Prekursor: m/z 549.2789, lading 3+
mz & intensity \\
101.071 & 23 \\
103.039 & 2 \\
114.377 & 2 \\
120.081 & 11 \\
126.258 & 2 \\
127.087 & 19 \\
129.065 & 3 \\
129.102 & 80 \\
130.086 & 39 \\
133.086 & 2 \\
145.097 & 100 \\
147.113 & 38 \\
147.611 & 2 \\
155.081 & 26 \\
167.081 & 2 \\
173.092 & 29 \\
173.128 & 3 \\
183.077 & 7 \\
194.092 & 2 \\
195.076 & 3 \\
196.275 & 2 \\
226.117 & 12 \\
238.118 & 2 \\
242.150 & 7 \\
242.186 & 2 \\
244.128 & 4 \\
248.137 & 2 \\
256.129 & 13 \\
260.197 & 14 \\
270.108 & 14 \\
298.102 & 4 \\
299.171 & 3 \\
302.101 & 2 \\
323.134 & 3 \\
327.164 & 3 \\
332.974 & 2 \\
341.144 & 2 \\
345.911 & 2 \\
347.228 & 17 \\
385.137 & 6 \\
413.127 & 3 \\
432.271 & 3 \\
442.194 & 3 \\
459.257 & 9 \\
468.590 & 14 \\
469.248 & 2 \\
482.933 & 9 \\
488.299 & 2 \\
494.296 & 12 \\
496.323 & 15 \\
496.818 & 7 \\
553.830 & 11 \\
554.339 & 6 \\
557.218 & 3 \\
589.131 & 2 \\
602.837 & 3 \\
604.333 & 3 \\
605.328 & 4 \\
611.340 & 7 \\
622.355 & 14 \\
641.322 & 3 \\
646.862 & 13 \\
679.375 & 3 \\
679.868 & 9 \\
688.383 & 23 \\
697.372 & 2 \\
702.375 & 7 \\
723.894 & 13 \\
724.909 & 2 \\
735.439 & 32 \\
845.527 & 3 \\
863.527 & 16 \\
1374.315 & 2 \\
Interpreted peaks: 147.113 -> y1 +K, 260.197 -> y2 +L, 347.228 -> y3 +S, 494.296 -> y4 +F, 622.355 -> y5 +Q, 735.439 -> y6 +L, 863.527 -> y7 +K, 432.271 -> y7 2+, 553.830 -> y9 2+ +DK, 611.340 -> y10 2+ +D, 646.862 -> y11 2+ +A, 173.092 -> b2 +TA, 129.102 -> y1-H2O, 130.086 -> y1-NH3, 242.186 -> y2-H2O, 605.328 -> y5-NH3, 845.527 -> y7-H2O, 602.837 -> y10-NH3 2+, 688.383 -> y12-H3PO4 2+, 723.894 -> y13-H3PO4 2+, 155.081 -> b2-H2O, 256.129 -> b3-H3PO4, 327.164 -> b4-H3PO4, 442.194 -> b5-H3PO4, 557.218 -> b6-H3PO4, 145.097 -> a2, 242.150 -> int LQ, 244.128 -> int DK, 101.071 -> immonium Q, 120.081 -> immonium F
Peptide: TAT[Phospho]ADDKKLQFSLK [99%]
PTMs: phosphorylation on T3
Theoretical neutral mass: 1644.8124 Da
Backbone bonds with an ion: 11 of 13
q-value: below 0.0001
Measured neutral mass: 1644.815 Da
Order taken from the database: T1-A2, D6-K7

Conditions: The material is from Homo sapiens. Digest: trypsin. Instrument and fragmentation method: Q Exactive Plus, HCD.